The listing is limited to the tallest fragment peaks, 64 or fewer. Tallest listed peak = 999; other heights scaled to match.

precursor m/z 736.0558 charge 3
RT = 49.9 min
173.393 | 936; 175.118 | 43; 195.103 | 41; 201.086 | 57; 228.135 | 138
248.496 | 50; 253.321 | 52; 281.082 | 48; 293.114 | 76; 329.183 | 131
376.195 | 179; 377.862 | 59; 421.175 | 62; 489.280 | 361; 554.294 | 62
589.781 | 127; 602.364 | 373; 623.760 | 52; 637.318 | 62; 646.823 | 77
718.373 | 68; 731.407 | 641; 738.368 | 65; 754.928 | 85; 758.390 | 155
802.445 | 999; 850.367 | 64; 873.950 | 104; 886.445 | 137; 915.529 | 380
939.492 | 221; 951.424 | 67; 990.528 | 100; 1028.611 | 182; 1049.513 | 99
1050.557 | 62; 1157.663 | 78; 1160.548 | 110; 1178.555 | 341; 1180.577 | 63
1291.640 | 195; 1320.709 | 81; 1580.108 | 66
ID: VQTPQGFQYELLAEIINSR
Posterior probability: 99%
Calculated mass: 2205.1430 Da
Precursor error: +1.2 ppm
Backbone bonds with an ion: 14 of 18
Taxon: Ferrimicrobium acidiphilum
Residues whose order the peaks leave open: V1-Q2, P4-Q5, G6-F7, N17-S18
Marked peaks:
173.393 | 936 (?); 175.118 | 43 (y1); 195.103 | 41 (?); 201.086 | 57 (int(AE)); 228.135 | 138 (b2)
248.496 | 50 (?); 253.321 | 52 (?); 281.082 | 48 (?); 293.114 | 76 (int(YE)); 329.183 | 131 (b3)
376.195 | 179 (y3); 377.862 | 59 (?); 421.175 | 62 (int(QYE)); 489.280 | 361 (y4); 554.294 | 62 (b5)
589.781 | 127 (?); 602.364 | 373 (y5); 623.760 | 52 (?); 637.318 | 62 (?); 646.823 | 77 (?)
718.373 | 68 (?); 731.407 | 641 (y6); 738.368 | 65 (?); 754.928 | 85 (?); 758.390 | 155 (b7)
802.445 | 999 (y7); 850.367 | 64 (?); 873.950 | 104 (?); 886.445 | 137 (b8); 915.529 | 380 (y8)
939.492 | 221 (y16^2+); 951.424 | 67 (?); 990.528 | 100 (?); 1028.611 | 182 (y9); 1049.513 | 99 (b9)
1050.557 | 62 (?); 1157.663 | 78 (y10); 1160.548 | 110 (b10-18); 1178.555 | 341 (b10); 1180.577 | 63 (?)
1291.640 | 195 (b11); 1320.709 | 81 (y11); 1580.108 | 66 (?)

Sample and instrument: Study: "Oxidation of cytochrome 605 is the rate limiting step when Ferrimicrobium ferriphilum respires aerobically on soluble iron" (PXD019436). Organism(s): Ferrimicrobium acidiphilum DSM 19497. Recorded for this sample: run type: fraction series; strain: DSM 19497; material: cells; fraction: basic reverse phase fraction 03. Protein cleavage by trypsin. Instrument: Orbitrap Fusion; fragmentation: HCD.